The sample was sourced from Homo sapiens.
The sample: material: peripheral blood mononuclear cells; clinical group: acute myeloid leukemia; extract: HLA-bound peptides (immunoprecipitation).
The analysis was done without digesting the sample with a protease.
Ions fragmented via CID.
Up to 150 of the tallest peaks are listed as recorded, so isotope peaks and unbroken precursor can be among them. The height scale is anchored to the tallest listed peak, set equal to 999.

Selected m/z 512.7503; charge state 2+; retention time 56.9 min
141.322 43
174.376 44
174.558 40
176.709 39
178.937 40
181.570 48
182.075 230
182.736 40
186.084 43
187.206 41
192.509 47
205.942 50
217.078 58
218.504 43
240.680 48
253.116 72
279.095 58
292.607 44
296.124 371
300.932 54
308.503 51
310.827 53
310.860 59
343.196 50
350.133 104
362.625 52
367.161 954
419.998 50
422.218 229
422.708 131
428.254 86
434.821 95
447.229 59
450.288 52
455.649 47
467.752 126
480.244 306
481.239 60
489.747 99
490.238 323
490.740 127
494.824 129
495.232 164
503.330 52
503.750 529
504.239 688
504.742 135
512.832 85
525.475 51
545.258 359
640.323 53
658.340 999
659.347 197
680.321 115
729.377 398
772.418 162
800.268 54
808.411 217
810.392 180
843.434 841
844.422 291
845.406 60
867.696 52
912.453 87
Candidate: DTKEAIANY
Confidence: 0.99
Modified residues: none; Molecular formula: C44H69N11O17; Calculated monoisotopic mass: 1023.4873 Da; Precursor mass error: -1.2 ppm; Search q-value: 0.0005; Protein match: Protein SCO1 homolog, mitochondrial (SCO1, O75880); Taxon: Homo sapiens; Neutral mass: 1023.486 Da
Marked peaks:
217.078 b2
279.095 y2-NH3
296.124 y2
350.133 y3-NH3
367.161 y3
422.218 b8++
480.244 y4
503.750 parent-H2O++
504.239 parent-NH3++
504.742 parent-NH3++ isotope
545.258 b5
640.323 b6-H2O
658.340 b6
659.347 b6 isotope
680.321 y6
729.377 b7
808.411 y7
843.434 b8